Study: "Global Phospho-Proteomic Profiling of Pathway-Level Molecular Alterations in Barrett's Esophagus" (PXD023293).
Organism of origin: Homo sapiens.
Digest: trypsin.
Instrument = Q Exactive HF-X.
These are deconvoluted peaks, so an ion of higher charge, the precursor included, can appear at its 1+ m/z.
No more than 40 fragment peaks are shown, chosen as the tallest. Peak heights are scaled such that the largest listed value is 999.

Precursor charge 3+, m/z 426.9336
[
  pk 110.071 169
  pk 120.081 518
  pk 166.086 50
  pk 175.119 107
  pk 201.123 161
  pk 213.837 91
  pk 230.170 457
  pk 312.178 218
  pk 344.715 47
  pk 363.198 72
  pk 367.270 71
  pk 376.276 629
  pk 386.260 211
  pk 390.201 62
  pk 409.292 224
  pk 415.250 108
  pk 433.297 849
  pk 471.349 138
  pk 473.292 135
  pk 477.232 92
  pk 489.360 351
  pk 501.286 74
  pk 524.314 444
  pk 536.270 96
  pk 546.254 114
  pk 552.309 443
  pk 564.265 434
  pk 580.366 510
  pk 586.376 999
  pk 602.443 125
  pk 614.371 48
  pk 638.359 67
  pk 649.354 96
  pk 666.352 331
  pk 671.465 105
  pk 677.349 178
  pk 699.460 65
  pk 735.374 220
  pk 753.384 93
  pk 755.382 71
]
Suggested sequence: [TMT6plex]-C[Carbamidomethyl]SSILIK[TMT6plex] (99%)
Calculated mass: 1277.7783 Da; Mass error: +0.5 ppm; Intensity explained: 30%; Bond coverage: 6 of 6; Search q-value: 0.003; Precursor neutral mass: 1277.779 Da; Order taken from the database: none
Identified fragments: 376.28 y1, 230.17 intact tag, 564.27 b3, 489.36 y2, 677.35 b4, 471.35 y2-H2O, 602.44 y3, 546.25 b3-H2O, 536.27 a3, 649.35 a4, 477.23 b2, 390.20 b1